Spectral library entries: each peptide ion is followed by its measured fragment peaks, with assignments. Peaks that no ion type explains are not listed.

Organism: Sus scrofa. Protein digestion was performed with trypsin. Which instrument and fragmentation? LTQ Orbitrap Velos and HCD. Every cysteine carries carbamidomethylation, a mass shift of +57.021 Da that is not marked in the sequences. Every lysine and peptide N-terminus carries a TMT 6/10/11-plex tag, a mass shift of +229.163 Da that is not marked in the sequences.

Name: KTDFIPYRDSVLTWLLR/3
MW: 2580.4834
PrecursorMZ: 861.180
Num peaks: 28
159.093 17 imm. W
175.121 54 y1
230.173 17 cleaved tag
271.179 9 y2-NH3
402.259 36 b3++
475.794 18 b4++
532.337 21 b5++
587.431 9 b1
751.420 9 y12-NH3++
759.935 12 y12++
760.431 12 y12++ M+1
797.964 14 b9++
803.512 78 b3
855.173 11 prec-H2O+++
855.505 36 prec-NH3+++
890.010 83 y14++
890.512 100 y14++ M+1
950.584 8 b4
987.611 22 y8
998.074 15 b13++
998.576 21 b13++ M+1
1063.675 10 b5
1091.120 11 b14++
1102.640 10 y9
1147.665 8 b15++
1148.166 18 b15++ M+1
1204.195 20 b16++
1501.834 13 y12-NH3
Confidence in the match: 99%